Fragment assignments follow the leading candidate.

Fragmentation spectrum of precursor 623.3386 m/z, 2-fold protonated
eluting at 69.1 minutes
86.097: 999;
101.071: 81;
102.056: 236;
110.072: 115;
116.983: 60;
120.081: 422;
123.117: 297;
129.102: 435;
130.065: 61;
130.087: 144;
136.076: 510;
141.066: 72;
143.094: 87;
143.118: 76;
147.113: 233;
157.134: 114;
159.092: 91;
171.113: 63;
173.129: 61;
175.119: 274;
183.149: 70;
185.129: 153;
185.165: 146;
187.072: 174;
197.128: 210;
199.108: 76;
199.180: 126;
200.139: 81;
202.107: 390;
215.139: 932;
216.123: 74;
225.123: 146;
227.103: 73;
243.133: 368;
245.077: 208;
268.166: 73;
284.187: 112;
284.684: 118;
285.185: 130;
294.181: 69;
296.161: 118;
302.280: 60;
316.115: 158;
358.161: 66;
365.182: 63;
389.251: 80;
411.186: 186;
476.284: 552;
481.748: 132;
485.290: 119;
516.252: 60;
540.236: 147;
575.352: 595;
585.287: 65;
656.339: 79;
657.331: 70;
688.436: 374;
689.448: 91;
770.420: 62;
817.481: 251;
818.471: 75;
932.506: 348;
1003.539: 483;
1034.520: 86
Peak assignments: {"Imm-L/I": 86.097, "a1": 102.056, "internal LA-CO": 157.134, "y1": 175.119, "internal LA": 185.129, "internal AD": 187.072, "a2": 215.139, "b2-H2O": 225.123, "b2": 243.133, "internal DE": 245.077, "b3-H2O": 296.161, "internal ADE": 316.115, "internal DEL": 358.161, "y3": 389.251, "b4-H2O": 411.186, "y4": 476.284, "b5-H2O": 540.236, "y5": 575.352, "y6": 688.436, "y7": 817.481, "y8": 932.506, "y9": 1003.539}
First choice: ELADELVSTIR, probability 0.99
Theoretical neutral mass: 1244.6612 Da
Precursor mass error: +1.1 ppm
Matched intensity: 56%
Bonds covered: 8 of 10
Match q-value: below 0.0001
Protein's organism: Ectocarpus siliculosus
Observed mass: 1244.663 Da
Residues whose order the peaks leave open: E1-L2, T9-I10

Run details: Organism of origin: Ectocarpus siliculosus. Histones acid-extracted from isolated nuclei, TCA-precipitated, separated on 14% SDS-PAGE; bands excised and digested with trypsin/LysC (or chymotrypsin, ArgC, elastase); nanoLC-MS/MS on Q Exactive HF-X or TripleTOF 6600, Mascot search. Proteolysis was carried out with trypsin. The mass spectrometer used was Q Exactive HF-X, with HCD as the fragmentation method.